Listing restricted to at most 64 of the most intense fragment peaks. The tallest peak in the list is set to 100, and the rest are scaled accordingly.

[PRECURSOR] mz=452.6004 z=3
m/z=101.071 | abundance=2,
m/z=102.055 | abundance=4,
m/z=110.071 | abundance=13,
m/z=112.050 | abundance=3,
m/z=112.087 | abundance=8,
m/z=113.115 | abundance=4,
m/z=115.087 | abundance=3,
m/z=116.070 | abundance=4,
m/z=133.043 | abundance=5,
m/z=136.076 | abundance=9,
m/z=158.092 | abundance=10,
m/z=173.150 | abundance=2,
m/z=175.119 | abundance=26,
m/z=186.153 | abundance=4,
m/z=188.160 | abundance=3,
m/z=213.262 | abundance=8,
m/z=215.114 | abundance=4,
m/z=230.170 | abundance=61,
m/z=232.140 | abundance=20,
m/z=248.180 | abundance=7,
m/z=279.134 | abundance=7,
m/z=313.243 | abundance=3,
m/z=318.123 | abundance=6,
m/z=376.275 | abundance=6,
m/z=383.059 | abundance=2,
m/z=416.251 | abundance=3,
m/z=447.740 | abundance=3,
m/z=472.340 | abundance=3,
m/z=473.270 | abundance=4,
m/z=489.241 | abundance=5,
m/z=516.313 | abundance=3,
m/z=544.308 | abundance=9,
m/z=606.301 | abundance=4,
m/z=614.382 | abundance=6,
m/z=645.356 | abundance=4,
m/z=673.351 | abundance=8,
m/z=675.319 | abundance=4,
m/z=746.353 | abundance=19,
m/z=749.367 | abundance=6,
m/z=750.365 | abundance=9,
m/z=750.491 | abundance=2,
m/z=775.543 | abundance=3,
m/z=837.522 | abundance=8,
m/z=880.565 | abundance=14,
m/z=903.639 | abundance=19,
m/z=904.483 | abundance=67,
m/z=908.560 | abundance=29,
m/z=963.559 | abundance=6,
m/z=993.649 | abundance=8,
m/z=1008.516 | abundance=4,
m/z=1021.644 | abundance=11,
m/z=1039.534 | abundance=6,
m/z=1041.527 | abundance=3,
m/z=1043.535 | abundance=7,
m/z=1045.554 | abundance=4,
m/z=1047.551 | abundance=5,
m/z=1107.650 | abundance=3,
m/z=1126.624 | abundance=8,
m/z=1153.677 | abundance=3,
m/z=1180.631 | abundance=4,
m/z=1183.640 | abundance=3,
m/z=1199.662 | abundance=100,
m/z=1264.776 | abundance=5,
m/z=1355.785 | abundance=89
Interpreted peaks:
- 112.087: immonium R-NH3
- 133.043: immonium C(cam)
- 136.076: immonium Y
- 158.092: y1-NH3+
- 175.119: y1+
- 230.170: tag ion
- 318.123: y2-NH3+
- 606.301: y5+
- 750.491: b2+
- 837.522: b3+
- 880.565: a4+
- 908.560: b4+
- 963.559: y6+
- 993.649: a5+
- 1021.644: b5+
- 1355.785: parent+
Ranking:
1. (+229.16)-YK(+229.16)SAIC(+57.02)R (prob. 0.99)
Theoretical neutral mass: 1354.7797 Da
Precursor mass error: -0.2 ppm
Bonds covered: 6 of 6
Order not shown by the fragments: none

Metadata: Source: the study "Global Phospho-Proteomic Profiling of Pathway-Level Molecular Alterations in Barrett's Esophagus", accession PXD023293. The sample analysed here came from Homo sapiens. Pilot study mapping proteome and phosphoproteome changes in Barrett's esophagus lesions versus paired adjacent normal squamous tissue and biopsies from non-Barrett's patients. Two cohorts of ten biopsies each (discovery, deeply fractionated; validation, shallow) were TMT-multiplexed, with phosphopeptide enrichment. Recorded for this sample: material: esophageal biopsy; multiplexed: Barrett's esophagus, paired adjacent normal and non-Barrett's control biopsies. The peptides result from digestion with trypsin. The peptides were measured on Q Exactive HF-X. Fragment m/z values are singly charged equivalents where a charge could be assigned, and as recorded otherwise.